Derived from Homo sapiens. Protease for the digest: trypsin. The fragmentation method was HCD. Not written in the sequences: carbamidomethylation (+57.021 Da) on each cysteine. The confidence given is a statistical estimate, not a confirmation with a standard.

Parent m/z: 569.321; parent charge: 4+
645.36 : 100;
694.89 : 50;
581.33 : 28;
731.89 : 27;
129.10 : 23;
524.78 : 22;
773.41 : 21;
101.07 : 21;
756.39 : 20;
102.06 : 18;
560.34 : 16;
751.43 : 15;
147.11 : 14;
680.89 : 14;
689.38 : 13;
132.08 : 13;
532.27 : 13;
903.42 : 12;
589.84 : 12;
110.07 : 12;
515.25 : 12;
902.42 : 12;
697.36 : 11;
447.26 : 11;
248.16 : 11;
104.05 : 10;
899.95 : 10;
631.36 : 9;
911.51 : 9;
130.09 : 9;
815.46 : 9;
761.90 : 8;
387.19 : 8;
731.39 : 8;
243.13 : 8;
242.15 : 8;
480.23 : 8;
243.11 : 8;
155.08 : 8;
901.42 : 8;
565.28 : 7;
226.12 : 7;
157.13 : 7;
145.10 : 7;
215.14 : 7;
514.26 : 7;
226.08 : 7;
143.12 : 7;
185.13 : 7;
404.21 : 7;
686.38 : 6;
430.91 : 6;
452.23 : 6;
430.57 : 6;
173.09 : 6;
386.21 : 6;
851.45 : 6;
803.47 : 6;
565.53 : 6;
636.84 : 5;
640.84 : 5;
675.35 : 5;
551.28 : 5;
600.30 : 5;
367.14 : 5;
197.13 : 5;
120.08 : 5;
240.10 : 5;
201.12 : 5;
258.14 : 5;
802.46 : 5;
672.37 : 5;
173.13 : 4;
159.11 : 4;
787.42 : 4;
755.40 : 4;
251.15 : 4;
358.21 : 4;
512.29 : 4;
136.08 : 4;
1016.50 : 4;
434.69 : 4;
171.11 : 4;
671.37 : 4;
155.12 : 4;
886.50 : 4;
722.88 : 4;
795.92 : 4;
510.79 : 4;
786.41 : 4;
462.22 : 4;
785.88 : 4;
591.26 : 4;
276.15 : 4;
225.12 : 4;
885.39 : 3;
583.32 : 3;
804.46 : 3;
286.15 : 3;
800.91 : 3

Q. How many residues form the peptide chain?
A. Peptide length = 19 residues.

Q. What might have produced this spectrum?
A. SQRAQQVLHLQVLQLQQEK
Reliability: 99%
Also possible: none

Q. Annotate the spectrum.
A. immonium Q at 101.07, immonium E at 102.06, immonium H at 110.07, y1-H2O at 129.10, y1-NH3 at 130.09, y1 at 147.11, internal-LQ at 242.15, internal-LH at 251.15, y2-H2O at 258.14, y2 at 276.15, b5²⁺ at 286.15, y3-H2O at 386.21, y3-NH3 at 387.19, y3 at 404.21, b11³⁺ at 430.57, b11³⁺ 13C at 430.91, y4-H2O at 514.26, y4-NH3 at 515.25, b9²⁺ at 524.78, y4 at 532.27, b10²⁺ at 581.33, b11-NH3²⁺ at 636.84, y5 at 645.36, b12-NH3²⁺ at 686.38, b12²⁺ at 694.89, b13²⁺ at 751.43, y6-H2O at 755.40, y6-NH3 at 756.39, y6 at 773.41, b14²⁺ at 815.46, y7 at 886.50, b8 at 911.51

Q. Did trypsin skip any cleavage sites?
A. The number of missed sites is 1: after R3.

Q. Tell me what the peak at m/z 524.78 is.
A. The ion b9²⁺ gives the peak at m/z 524.78; it corresponds to the first 9 residues (SQRAQQVLH), charge 2+.